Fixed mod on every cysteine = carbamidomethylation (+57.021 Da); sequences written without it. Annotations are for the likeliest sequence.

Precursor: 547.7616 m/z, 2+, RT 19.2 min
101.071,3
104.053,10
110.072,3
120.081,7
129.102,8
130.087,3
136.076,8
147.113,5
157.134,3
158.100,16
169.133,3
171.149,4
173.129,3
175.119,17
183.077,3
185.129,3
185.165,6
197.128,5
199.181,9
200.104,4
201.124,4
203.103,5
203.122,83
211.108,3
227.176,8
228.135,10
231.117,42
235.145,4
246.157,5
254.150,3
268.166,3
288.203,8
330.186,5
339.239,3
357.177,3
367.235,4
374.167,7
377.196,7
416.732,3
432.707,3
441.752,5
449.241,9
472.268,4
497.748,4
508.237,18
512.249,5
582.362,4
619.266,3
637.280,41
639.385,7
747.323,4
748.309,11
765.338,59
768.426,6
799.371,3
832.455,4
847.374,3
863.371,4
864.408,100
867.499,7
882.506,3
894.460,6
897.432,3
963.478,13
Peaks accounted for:
mz,ion
101.071,Q immonium
104.053,M immonium
175.119,y1
203.122,a2
228.135,int. VQ
231.117,b2
246.157,y2
330.186,b3
357.177,int. VQE
374.167,y6-H2O^2
377.196,y3
432.707,y7^2
508.237,y4
619.266,y5-H2O
637.280,y5
747.323,y6-H2O
748.309,y6-NH3
765.338,y6
847.374,y7-NH3
864.408,y7
963.478,y8
Candidates:
1) MVVQEMMAR (very strong)
Modifications: none | Elemental formula: C44H79N13O13S3 | Cleavages seen: 8 of 8 | Protein match: 3-ketoacyl-CoA thiolase (fadI, Q9KT59) | Neutral mass: 1093.509 Da | Residues whose order the peaks leave open: none

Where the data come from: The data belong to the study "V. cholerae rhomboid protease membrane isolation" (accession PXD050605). organism=Vibrio cholerae O1 biovar El Tor str. N16961. Cells lysed by French Press, membranes pelleted by ultracentrifugation, SDS-PAGE gel cut into 10 bands, in-gel trypsin digestion, nanoLC-MS/MS on Orbitrap Fusion Lumos, data-dependent acquisition. The sample: strain: N16961; material: membrane fraction; fraction: gel band 10. Protease: trypsin. Instrument: Orbitrap Fusion Lumos.